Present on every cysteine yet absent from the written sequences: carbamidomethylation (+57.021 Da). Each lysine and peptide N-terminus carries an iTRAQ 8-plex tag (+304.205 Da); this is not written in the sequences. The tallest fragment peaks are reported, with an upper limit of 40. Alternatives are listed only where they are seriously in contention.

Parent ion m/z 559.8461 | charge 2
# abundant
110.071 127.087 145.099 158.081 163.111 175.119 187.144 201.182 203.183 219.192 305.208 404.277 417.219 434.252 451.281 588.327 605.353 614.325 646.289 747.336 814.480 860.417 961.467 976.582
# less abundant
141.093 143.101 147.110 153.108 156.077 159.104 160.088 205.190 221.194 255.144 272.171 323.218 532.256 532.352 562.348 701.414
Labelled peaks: [(175.119, "y1"), (255.144, "y2-NH3"), (272.171, "y2")]
Likeliest peptide: NTTIIPR (0.90)
Mods: only the fixed ones; Theoretical neutral mass: 1117.6762 Da; Share of listed intensity explained: 9%; From protein: Palmitoyltransferase (C7M84_000521, A0A3R7SY39); Taxon: Penaeus vannamei; Stretches of unproven order: N1-I5

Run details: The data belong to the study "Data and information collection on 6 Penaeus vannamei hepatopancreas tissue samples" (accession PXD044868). In terms of species, the sample is from Penaeus vannamei. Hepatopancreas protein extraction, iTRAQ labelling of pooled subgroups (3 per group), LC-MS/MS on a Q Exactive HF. Sample conditions: material: hepatopancreas; treatment: white spot syndrome virus infection; time: 12 h post infection. Proteolysis was carried out with trypsin. Instrument used: Q Exactive HF.